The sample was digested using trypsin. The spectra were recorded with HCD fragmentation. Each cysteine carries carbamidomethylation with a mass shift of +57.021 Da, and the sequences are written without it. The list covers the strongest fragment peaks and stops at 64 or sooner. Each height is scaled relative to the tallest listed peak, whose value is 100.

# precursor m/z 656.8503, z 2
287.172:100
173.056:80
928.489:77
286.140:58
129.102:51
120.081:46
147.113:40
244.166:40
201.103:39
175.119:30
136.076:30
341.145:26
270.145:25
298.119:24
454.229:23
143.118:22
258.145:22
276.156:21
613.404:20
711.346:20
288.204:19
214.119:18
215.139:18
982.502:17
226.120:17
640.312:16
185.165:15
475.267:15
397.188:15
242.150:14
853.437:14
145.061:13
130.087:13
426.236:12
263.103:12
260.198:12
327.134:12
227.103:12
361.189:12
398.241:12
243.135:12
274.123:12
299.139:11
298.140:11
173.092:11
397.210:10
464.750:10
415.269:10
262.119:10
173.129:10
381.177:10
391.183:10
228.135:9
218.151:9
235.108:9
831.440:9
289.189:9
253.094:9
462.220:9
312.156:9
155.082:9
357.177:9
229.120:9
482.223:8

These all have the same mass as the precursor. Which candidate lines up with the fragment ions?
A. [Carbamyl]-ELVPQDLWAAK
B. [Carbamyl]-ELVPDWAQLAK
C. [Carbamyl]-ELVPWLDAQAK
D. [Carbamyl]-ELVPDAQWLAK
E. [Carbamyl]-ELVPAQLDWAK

The answer is [Carbamyl]-ELVPQDLWAAK, option A. Count of matched b and y ions: 9 for A, 7 for B, 7 for C, 7 for D and 7 for E.

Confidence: 99%
Peak assignments:
  173.06 b1
  928.49 y8
  286.14 b2
  129.10 y1-H2O
  147.11 y1
  341.15 internal PQD
  454.23 internal PQDL
  258.15 a2
  711.35 internal PQDLWA
  640.31 internal PQDLW
  475.27 y4
  145.06 a1
  130.09 y1-NH3
  464.75 y8++
  218.15 y2
  831.44 y7
  289.19 y3
  357.18 internal QDL